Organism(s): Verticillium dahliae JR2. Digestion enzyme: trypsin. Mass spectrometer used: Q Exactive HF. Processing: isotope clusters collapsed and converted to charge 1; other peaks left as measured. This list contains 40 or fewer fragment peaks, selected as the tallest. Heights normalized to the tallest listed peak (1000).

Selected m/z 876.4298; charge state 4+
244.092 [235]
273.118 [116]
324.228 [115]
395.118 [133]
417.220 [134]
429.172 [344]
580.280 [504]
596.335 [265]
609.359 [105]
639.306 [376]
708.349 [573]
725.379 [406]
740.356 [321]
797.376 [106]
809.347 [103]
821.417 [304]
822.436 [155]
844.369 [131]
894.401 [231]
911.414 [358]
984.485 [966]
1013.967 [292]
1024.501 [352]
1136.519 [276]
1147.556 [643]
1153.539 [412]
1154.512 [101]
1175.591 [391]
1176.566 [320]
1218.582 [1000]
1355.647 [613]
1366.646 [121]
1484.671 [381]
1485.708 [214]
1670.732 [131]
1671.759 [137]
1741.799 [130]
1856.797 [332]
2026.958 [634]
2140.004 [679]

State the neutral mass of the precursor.
M = (m/z − 1.00728) × 4 = 3501.690 Da.

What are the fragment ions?
  244.092 int(QD)
  273.118 int(TGN)
  324.228 int(PLL)
  417.220 y3
  429.172 b4
  580.280 y4
  596.335 int(PITGNL)
  609.359 int(PLLGID)
  639.306 b6
  708.349 y5
  740.356 b7
  797.376 b8
  821.417 y6
  894.401 b9-17
  911.414 b9
  984.485 y7
  1013.967 y16^2
  1024.501 b10
  1136.519 b11-17
  1147.556 y8
  1153.539 b11
  1175.591 y19^2
  1218.582 y9
  1355.647 y10
  1484.671 y11
  1741.799 y13
  2026.958 y16
  2140.004 y17

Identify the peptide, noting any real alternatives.
ANQDPITGNLEPLLGIDAWEHAYYLQYQNR
Estimated confidence: 99%
Other contenders: none in contention

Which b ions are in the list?
b4, b6, b7, b8, b9, b10 and b11.

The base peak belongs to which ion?
m/z 1218.582 is labelled y9, which refers to the last 9 residues (AYYLQYQNR), charge 1+.

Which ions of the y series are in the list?
y3, y4, y5, y6, y7, y8, y9, y10, y11, y13, y16, y17 and y19.